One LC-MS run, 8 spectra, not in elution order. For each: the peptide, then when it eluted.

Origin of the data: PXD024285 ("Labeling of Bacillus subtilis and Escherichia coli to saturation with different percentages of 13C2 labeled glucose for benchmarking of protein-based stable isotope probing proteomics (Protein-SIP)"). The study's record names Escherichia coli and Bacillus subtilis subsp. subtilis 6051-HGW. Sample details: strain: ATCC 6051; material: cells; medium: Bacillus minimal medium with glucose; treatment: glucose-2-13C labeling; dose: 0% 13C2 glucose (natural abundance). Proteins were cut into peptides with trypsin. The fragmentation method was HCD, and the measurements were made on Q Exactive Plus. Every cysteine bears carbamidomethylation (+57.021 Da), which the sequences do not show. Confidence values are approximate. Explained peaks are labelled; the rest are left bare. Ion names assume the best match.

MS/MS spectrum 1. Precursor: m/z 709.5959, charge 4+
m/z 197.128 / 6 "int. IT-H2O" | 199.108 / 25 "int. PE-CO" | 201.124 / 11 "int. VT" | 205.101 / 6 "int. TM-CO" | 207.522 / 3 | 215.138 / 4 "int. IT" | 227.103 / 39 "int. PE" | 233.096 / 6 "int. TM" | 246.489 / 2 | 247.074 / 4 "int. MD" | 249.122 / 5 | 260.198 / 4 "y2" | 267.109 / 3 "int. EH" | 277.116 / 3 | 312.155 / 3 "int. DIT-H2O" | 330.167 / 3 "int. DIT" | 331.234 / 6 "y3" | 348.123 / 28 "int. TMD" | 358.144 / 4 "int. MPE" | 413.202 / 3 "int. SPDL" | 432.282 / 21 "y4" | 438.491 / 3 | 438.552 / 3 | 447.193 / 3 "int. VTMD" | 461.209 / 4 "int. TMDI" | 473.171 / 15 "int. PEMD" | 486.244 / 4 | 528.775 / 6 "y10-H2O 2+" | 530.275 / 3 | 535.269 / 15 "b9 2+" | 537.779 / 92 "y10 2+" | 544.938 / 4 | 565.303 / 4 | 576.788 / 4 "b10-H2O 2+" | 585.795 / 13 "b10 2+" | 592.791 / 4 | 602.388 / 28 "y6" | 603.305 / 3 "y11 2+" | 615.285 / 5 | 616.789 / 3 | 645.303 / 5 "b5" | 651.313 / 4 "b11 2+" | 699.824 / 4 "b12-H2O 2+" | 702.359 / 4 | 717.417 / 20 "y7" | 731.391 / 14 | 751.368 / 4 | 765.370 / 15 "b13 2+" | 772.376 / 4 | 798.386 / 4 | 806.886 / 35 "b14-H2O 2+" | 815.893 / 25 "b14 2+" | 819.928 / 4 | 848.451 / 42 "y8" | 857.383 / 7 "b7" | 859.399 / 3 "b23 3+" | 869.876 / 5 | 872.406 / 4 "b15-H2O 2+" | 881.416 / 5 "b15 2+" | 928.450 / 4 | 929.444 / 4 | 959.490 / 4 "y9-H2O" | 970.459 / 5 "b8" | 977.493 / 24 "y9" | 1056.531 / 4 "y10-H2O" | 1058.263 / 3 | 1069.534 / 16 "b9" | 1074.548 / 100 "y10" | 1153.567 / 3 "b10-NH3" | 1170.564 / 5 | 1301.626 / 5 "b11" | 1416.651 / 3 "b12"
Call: YKEHSPDLVTMDITMPEMDGITALK
Match confidence: 99%
Not ruled out: n/a
Retention time: 94.7 min

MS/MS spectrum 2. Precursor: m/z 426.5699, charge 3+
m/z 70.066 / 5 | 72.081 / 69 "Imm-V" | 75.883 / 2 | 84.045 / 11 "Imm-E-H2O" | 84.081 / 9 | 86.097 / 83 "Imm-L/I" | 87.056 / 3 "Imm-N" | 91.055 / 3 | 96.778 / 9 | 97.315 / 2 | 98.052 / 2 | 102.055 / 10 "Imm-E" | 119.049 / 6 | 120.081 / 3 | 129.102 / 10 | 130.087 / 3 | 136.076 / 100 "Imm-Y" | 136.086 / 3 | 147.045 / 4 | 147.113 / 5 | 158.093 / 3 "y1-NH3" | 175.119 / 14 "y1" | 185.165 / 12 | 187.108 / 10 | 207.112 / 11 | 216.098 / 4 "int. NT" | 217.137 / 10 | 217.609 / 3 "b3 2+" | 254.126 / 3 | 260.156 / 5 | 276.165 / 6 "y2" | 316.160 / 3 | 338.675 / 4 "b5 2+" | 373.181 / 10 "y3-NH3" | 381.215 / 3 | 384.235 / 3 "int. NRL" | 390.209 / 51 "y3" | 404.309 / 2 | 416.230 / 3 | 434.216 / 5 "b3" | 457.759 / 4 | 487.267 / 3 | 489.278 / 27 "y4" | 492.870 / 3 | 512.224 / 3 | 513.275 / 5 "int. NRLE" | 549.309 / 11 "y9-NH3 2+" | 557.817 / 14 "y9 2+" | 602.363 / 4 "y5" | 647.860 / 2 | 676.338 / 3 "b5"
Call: YNRLELVNTR
Match confidence: 99%
Not ruled out: n/a
Retention time: 50.4 min

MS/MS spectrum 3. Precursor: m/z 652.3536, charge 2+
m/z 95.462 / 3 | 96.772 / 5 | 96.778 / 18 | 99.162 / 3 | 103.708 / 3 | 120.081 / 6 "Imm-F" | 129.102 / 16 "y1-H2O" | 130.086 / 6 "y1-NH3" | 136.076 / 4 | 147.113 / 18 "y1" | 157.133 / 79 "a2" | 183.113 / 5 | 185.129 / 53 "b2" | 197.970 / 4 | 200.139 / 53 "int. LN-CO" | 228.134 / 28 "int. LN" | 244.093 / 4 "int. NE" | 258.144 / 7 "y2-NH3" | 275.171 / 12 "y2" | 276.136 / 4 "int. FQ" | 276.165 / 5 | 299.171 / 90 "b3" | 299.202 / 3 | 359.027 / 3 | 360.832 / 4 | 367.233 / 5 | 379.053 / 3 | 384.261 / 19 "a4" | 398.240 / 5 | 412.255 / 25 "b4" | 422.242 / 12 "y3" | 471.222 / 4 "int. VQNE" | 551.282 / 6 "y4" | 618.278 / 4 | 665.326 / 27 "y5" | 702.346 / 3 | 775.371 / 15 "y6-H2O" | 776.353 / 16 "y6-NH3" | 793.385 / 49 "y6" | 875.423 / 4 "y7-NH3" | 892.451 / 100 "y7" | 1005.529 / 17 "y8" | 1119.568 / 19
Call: ALNIVQNEFQK
Match confidence: 99%
Not ruled out: n/a
Retention time: 68.5 min

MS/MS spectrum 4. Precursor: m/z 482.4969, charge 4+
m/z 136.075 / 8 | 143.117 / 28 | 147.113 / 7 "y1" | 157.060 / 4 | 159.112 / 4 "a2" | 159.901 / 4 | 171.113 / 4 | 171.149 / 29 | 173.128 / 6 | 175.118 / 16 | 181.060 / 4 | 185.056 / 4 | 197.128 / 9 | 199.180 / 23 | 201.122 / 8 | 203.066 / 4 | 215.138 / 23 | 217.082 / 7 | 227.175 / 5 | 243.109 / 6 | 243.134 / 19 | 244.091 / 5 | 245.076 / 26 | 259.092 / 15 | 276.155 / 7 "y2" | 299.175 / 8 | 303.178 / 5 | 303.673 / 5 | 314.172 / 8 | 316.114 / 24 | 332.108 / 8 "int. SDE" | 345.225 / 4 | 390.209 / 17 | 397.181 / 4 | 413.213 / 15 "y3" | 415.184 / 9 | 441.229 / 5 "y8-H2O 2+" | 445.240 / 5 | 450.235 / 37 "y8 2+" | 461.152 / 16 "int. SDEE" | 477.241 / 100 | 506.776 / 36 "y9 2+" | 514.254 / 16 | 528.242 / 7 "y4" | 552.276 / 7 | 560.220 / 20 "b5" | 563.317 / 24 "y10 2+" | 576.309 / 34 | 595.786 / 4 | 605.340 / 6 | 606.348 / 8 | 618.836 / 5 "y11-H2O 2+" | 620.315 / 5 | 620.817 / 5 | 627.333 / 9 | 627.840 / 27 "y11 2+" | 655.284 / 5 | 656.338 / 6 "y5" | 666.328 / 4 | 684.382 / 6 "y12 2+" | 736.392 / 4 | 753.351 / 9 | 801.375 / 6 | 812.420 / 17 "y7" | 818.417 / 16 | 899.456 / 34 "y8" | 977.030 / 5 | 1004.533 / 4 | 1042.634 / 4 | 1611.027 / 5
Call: VSDEELEIISGVKDHEK
Match confidence: 99%
Not ruled out: n/a
Retention time: 65.9 min

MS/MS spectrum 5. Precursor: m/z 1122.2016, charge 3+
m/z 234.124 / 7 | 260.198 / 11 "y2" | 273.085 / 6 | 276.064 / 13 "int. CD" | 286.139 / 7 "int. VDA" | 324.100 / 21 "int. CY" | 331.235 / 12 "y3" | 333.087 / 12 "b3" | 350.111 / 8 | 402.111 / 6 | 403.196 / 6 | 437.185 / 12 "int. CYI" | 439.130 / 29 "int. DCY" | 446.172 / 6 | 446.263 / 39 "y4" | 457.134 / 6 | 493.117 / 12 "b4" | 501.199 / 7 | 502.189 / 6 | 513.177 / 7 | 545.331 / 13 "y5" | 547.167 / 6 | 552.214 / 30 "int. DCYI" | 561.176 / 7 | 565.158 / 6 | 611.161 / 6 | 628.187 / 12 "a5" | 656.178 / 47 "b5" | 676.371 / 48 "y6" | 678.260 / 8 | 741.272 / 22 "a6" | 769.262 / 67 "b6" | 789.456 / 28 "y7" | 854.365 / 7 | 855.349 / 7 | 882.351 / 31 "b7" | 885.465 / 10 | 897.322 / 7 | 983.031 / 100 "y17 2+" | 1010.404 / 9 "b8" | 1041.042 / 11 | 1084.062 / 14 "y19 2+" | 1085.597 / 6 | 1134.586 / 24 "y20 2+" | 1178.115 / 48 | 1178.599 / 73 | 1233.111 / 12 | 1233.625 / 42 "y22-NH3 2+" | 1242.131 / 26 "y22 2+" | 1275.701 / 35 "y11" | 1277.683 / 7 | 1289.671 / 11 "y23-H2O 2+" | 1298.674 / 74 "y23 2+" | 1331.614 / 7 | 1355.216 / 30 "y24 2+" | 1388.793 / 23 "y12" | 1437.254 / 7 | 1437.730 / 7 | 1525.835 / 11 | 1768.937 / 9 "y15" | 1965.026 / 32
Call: GCDCYIIQSTSDPVNEHIMELLIMVDALK
Match confidence: 99%
Not ruled out: n/a
Retention time: 120.3 min

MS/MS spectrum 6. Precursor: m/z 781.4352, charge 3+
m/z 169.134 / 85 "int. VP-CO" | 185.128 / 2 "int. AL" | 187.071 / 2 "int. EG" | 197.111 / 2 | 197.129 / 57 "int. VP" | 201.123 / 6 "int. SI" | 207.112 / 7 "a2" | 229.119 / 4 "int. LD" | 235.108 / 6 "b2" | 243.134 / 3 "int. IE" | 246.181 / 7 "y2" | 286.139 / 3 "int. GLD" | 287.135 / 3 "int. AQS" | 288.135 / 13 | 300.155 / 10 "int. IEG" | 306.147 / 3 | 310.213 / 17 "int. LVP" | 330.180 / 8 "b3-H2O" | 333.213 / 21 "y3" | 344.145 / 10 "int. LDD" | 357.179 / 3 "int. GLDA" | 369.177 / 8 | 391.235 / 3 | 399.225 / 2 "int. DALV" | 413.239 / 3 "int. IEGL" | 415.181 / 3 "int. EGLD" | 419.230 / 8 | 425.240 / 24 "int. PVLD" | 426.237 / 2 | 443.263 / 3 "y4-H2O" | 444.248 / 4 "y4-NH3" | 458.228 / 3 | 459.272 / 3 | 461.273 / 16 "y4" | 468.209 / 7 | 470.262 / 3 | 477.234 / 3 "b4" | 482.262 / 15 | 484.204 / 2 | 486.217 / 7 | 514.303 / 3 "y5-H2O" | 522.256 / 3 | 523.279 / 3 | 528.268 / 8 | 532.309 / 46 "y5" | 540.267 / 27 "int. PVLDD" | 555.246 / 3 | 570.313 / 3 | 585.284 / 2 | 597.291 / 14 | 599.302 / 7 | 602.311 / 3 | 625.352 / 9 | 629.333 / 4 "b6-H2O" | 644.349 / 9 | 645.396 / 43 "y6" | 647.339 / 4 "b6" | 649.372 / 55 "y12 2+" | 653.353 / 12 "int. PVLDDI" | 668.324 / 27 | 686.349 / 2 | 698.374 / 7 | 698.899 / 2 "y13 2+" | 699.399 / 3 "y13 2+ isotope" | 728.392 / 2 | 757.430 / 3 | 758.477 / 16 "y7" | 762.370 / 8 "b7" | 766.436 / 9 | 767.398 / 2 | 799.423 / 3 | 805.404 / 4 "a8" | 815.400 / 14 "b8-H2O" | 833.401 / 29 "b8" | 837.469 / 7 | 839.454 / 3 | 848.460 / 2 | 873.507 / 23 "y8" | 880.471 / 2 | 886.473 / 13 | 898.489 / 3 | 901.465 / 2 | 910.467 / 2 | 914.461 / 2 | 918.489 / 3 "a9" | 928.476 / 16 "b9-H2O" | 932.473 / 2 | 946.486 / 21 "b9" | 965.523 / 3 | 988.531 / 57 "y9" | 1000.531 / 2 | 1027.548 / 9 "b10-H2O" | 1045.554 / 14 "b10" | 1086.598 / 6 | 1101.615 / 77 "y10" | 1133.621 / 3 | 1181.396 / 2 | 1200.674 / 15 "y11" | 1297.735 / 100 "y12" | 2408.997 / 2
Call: FSIEGLDALVPVLDDIIAQSVK
Match confidence: 99%
Not ruled out: n/a
Likely interfering peptide: GTFIIDPDGVIQTVEINAGGIGR (3+), giving b3 306.147, b4 419.230, y7 644.349, y8 757.430, y9 886.473
Retention time: 127.6 min

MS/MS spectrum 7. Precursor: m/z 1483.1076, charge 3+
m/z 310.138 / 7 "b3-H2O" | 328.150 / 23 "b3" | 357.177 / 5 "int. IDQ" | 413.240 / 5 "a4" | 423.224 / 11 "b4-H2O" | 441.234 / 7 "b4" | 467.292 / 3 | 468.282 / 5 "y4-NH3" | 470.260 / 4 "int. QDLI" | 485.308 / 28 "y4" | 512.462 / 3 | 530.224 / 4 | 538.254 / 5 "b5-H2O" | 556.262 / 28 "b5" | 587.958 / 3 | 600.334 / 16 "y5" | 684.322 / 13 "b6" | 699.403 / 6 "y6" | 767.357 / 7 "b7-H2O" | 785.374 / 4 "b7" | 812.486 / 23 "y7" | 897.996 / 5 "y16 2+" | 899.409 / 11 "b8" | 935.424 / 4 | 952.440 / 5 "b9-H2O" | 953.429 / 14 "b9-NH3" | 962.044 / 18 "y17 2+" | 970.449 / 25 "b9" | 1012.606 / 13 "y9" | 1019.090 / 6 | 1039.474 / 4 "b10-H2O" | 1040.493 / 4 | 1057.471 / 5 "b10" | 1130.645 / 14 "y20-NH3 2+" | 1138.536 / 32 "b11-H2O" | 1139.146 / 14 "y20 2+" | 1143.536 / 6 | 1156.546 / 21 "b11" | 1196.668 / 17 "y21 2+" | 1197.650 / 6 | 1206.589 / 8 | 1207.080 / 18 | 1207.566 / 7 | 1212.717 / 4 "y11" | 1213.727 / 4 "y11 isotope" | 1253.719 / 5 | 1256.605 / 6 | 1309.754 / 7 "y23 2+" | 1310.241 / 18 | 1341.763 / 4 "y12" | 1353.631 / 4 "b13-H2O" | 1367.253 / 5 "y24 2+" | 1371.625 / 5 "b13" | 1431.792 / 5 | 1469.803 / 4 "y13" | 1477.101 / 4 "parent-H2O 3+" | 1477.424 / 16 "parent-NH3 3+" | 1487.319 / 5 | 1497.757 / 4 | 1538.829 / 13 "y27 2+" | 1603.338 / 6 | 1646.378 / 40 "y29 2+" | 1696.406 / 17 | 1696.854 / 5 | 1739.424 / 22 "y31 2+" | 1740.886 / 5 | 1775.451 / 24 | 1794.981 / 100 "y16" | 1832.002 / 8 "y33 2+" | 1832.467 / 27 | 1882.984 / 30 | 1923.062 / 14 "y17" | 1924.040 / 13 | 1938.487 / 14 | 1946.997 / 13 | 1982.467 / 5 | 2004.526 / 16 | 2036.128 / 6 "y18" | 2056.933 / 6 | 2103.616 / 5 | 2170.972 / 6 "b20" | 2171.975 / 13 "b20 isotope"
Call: PETIDQTNASVSQSQQDLIDQLLKPEVQESLTVLVDQLPK
Match confidence: 99%
Not ruled out: n/a
Retention time: 121.4 min

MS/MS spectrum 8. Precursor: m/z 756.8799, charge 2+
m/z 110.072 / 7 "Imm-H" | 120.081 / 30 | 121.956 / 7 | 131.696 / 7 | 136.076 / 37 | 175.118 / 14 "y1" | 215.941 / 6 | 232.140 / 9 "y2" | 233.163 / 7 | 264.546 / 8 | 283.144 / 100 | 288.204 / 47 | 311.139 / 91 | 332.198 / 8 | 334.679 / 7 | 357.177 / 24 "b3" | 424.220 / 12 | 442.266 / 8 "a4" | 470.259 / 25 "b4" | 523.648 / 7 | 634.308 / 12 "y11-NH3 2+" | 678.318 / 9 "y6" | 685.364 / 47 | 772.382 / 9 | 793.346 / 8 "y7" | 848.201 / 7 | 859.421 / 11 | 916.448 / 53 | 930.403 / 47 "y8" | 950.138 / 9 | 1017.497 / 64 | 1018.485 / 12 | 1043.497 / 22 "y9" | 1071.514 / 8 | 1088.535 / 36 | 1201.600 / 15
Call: LDQLIHDMVSEGR
Match confidence: 95%
Not ruled out: n/a
Retention time: 70.9 min